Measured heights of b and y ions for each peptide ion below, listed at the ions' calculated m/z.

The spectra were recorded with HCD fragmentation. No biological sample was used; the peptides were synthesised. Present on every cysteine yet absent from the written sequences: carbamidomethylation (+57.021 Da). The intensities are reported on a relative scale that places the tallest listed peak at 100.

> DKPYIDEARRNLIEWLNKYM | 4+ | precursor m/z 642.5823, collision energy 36
150.058 28 y1
244.129 49 b2
313.122 86 y2
441.217 12 y3
555.260 2 y4
569.643 7 y13^3
605.320 5 y9^2
612.658 7 y14^3
633.995 5 b15^3
671.690 12 b16^3
688.695 2 y16^3
709.704 2 b17^3
736.386 19 b12^2
743.049 9 y17^3
775.400 100 y18^3
857.450 2 b14^2
950.489 7 b15^2
1007.031 81 b16^2
1064.053 5 b17^2

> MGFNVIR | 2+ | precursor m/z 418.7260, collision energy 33
175.119 19 y1
189.069 12 b2
288.203 11 y2
336.138 2 b3
387.271 12 y3
501.314 34 y4
648.383 25 y5
705.404 100 y6

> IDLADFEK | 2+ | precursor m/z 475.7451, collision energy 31
147.113 14 y1
229.118 56 b2
276.155 16 y2
342.202 4 b3
361.690 2 y6^2
423.224 28 y3
538.251 26 y4
609.288 47 y5
722.372 78 y6
837.399 100 y7

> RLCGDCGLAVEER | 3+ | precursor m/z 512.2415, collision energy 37
175.119 38 y1
215.615 2 b3^2
244.126 3 b4^2
266.640 2 y4^2
270.192 9 b2
301.639 2 b5^2
304.162 47 y2
410.165 2 b7^2
430.223 19 b3
433.204 36 y3
487.245 10 b4
532.273 54 y4
602.271 43 b5
603.310 100 y5
716.394 12 y6
762.302 7 b6
773.415 15 y7
819.324 90 b7
932.408 12 b8
1003.445 6 b9

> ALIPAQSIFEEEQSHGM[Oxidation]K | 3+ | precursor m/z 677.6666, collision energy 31
147.113 3 y1
185.128 84 b2
288.134 1 y5^2
294.148 3 y2
298.213 15 b3
351.170 16 y3
352.163 2 y6^2
481.206 3 y8^2
488.229 10 y4
545.727 2 y9^2
575.261 15 y5
619.261 10 y10^2
675.803 4 y11^2
703.319 10 y6
719.319 10 y12^2
783.349 14 y13^2
818.867 18 y14^2
832.362 11 y7
867.394 100 y15^2
923.936 11 y16^2
961.404 14 y8
1090.447 17 y9
1237.515 36 y10
1350.599 6 y11
1437.631 10 y12

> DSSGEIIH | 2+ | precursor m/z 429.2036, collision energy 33
156.077 100 y1
203.066 15 b2
269.161 34 y2
382.245 11 y3
511.287 6 y4
568.309 21 y5
655.341 17 y6

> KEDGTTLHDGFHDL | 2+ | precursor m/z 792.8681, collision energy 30
247.129 11 y2
373.172 22 b3
384.188 56 y3
531.241 23 b5
588.278 33 y5
664.299 22 y12^2
669.807 60 b12^2
703.305 31 y6
727.321 100 b13^2
728.821 17 y13^2
745.373 15 b7
840.363 42 y7
882.432 13 b8
953.448 16 y8
997.458 21 b9
1054.495 17 y9
1201.548 29 b11
1212.564 19 y11
1327.591 17 y12

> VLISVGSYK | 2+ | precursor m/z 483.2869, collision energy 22
213.160 58 b2
326.244 6 b3
377.211 9 y7^2
413.276 2 b4
433.753 3 y8^2
454.230 6 y4
553.298 6 y5
640.330 38 y6
753.414 100 y7
866.498 10 y8

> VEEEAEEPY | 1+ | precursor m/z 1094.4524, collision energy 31
182.081 34 y1
229.118 59 b2
279.134 100 y2
358.161 58 b3
408.177 4 y3
487.203 36 b4
558.241 38 b5
687.283 31 b6

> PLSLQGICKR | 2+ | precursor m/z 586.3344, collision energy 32
175.119 16 y1
211.144 35 b2
298.176 33 b3
303.214 3 y2
381.208 5 y6^2
411.260 6 b4
437.750 6 y7^2
463.245 12 y3
481.266 39 y8^2
537.808 23 y9^2
539.319 5 b5
576.329 6 y4
633.350 58 y5
761.409 51 y6
874.493 26 y7
961.525 100 y8
1074.609 19 y9

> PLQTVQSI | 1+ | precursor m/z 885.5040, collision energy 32
132.102 2 y1
211.144 26 b2
219.134 2 y2
339.203 100 b3
347.193 9 y3
440.250 56 b4
539.319 20 b5
547.309 4 y5
667.377 16 b6
754.409 7 b7

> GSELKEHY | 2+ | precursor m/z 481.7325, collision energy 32
145.061 48 b2
182.081 76 y1
274.103 36 b3
319.140 100 y2
345.184 22 y5^2
387.187 9 b4
391.196 37 b7^2
409.706 12 y6^2
448.183 51 y3
453.222 69 y7^2
576.278 97 y4
644.325 24 b6
689.362 95 y5
781.384 28 b7
818.404 37 y6

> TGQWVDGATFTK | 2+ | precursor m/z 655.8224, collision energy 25
147.113 7 y1
159.076 16 b2
248.160 11 y2
287.135 76 b3
395.229 10 y3
419.719 2 y8^2
473.214 38 b4
496.277 14 y4
512.759 4 y9^2
567.314 4 y5
572.283 23 b5
576.788 16 y10^2
605.299 3 y11^2
624.335 33 y6
687.310 6 b6
739.362 100 y7
815.368 3 b8
838.430 91 y8
916.416 1 b9
1024.510 95 y9
1152.568 2 y10
1209.590 2 y11